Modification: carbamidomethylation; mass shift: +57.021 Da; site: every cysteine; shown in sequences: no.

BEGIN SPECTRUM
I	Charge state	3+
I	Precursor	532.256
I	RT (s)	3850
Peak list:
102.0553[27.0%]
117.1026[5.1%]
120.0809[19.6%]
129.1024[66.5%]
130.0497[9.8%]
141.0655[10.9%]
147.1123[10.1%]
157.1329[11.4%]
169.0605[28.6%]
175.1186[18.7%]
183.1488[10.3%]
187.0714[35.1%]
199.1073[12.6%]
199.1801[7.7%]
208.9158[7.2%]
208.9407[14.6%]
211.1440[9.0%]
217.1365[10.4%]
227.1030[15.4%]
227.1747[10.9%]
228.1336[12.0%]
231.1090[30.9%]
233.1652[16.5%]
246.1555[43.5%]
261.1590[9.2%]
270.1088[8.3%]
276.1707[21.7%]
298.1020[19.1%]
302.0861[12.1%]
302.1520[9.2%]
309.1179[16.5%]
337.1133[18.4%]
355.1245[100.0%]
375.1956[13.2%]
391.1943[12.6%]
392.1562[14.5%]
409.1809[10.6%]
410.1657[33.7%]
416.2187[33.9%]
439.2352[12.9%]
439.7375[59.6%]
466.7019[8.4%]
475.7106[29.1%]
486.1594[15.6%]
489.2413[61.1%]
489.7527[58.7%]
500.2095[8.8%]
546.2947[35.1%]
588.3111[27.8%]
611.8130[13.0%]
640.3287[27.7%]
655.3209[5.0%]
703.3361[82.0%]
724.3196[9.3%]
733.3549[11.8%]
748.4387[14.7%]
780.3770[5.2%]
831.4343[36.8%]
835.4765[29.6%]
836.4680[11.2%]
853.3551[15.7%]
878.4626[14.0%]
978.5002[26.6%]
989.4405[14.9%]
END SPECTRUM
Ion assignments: {"b4-H2O": 355.12, "y6": 703.34, "y4": 489.24, "y8^2": 489.75, "y2": 246.16, "y7": 831.43, "y9^2": 546.29, "b2": 187.07, "y7^2": 416.22, "b2-H2O": 169.06, "y5": 588.31, "y11^2": 640.33, "a1": 102.06, "y8": 978.50, "int. FK": 276.17, "imm(F)": 120.08, "b3-H2O": 298.10, "y1": 175.12, "int. IF-CO": 233.17, "b5-H2O": 486.16, "b9-H2O": 989.44, "y3": 375.20, "y10^2": 611.81, "int. FKD": 391.19, "y13^2": 733.35, "int. GMI": 302.15, "int. IF": 261.16}
Potential peptides:
- EGEGMIFKDVNEAR | 99%
Elemental formula: C67H107N19O24S; Bond coverage: 13 of 13; Protein match: DNA-directed RNA polymerase subunit beta' (rpoC, A0A3Q8CS41); Species: Liquorilactobacillus hordei; Stretches of unproven order: none

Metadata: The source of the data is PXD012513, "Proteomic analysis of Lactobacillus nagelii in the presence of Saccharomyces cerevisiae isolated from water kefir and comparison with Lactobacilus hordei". Conditions of this sample: organism: Liquorilactobacillus hordei; strain: TMW 1.1822; material: whole culture cells; treatment: none (single culture); time: 10 hour; medium: water kefir medium. Digested with trypsin. The mass spectrometer used was Q Exactive HF, with HCD as the fragmentation method.